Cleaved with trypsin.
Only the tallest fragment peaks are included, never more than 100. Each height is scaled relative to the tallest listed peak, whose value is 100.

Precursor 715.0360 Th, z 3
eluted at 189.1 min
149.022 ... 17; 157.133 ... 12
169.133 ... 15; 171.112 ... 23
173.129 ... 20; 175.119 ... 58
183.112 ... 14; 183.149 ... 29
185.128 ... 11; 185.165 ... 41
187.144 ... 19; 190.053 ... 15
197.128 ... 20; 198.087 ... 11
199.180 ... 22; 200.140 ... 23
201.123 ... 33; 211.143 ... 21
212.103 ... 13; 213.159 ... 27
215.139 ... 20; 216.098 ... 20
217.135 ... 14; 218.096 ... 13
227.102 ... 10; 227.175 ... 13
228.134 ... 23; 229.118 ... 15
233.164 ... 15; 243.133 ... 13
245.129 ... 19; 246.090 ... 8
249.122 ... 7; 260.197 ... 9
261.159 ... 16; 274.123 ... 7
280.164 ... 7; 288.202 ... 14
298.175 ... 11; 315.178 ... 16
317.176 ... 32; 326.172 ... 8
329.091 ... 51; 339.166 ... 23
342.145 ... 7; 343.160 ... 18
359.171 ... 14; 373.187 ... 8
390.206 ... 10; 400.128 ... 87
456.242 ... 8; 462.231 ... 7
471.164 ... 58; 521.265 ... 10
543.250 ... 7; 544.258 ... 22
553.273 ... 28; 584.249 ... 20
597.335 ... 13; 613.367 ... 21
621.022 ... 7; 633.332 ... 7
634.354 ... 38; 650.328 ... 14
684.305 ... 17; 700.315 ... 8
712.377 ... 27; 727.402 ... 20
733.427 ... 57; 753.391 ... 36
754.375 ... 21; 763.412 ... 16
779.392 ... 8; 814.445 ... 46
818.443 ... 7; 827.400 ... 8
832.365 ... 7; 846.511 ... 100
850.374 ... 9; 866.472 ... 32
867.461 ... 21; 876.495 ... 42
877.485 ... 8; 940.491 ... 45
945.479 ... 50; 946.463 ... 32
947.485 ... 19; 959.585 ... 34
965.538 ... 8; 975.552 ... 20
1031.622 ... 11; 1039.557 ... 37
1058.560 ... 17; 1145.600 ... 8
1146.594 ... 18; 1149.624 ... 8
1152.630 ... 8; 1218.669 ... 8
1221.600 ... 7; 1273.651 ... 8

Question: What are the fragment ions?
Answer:
mz,ion
175.119,y(1)
218.096,a(2)
246.090,b(2)
288.202,y(2)
342.145,b(3)-NH3
359.171,b(3)
521.265,y(9)-NH3^2+
613.367,y(5)
727.402,y(6)
814.445,y(7)
940.491,y(17)-H2O^2+
945.479,y(8)
1058.560,y(9)
1145.600,y(10)
1273.651,y(11)

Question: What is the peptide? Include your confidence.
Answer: NMLDSPLVQSLMSNPEVIR (99%)

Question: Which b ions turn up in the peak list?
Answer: b2 and b3.

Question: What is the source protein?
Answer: Ubiquilin 1,2, putative (G4M0X2), residues 138 to 156.

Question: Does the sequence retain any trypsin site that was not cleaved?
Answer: No, none.